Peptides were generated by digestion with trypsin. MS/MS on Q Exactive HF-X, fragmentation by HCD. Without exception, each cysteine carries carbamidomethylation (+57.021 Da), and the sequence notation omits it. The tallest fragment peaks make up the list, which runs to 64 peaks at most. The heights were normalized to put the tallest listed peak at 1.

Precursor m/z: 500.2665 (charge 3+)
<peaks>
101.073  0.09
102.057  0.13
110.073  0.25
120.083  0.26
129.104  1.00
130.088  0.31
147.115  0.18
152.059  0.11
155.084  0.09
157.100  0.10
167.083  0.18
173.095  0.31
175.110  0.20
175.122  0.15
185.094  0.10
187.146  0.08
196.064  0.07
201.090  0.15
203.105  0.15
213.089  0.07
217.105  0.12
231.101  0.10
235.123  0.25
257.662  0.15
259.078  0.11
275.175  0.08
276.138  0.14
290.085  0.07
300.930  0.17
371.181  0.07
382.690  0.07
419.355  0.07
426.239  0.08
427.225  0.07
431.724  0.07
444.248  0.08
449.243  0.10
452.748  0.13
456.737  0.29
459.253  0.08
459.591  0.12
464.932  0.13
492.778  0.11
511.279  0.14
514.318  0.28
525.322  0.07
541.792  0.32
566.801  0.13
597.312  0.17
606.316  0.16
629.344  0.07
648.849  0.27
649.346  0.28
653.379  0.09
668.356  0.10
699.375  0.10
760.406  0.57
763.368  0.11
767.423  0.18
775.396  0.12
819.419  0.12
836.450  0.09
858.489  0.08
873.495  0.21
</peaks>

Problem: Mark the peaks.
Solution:
- imm(Q), 101.073
- imm(F), 120.083
- a2, 175.110
- y1, 175.122
- b2-H2O, 185.094
- b2, 203.105
- y4^2, 257.662
- y8^2, 511.279
- y4, 514.318
- y9-NH3^2, 566.801
- y5, 629.344
- y10^2, 648.849
- y10^2 isotope, 649.346
- y11^2, 699.375
- y7, 858.489

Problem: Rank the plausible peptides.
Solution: TTFQYTKDPNKR
P(correct): 0.99

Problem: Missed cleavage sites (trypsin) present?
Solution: 2 skipped, after K7 and K11.

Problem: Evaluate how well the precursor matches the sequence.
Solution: The calculated m/z equals 500.2598; accordingly, the error equals +13.4 ppm.